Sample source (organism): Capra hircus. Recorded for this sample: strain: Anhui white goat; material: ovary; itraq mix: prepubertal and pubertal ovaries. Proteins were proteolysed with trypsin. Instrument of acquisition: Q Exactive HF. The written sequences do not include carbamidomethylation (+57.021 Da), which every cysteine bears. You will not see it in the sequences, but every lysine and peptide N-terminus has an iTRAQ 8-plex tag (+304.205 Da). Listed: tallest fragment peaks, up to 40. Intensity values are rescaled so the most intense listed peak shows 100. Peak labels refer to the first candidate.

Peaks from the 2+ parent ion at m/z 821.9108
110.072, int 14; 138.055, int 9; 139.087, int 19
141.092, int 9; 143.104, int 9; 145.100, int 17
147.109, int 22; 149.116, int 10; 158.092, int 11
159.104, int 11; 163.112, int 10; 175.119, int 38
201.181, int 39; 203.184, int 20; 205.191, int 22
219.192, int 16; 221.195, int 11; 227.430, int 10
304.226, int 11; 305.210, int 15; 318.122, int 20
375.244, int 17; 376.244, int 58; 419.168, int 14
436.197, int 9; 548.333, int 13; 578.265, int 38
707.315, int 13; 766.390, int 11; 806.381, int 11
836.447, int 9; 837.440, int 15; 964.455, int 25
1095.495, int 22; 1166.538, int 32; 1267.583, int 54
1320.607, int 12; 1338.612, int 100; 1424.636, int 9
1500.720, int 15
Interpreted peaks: [(175.119, "y1"), (436.197, "y3"), (578.265, "y5"), (707.315, "y6"), (806.381, "y7"), (964.455, "y9"), (1095.495, "y10"), (1166.538, "y11"), (1267.583, "y12"), (376.244, "b1"), (548.333, "b3"), (837.440, "b6"), (158.092, "y1-NH3"), (318.122, "y2-NH3"), (419.168, "y3-NH3"), (305.210, "intact tag")]
Plausible peptides:
1. ATAMSAVEAATCR (prob. 99%)
Monoisotopic mass: 1641.8121 Da
Precursor error: -3.1 ppm
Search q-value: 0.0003
From protein: Pyrroline-5-carboxylate reductase (PYCR3, A0A452EV97)
Residues: 257-269
Neutral mass: 1641.807 Da
Order not shown by the fragments: S5-A6, T11-C12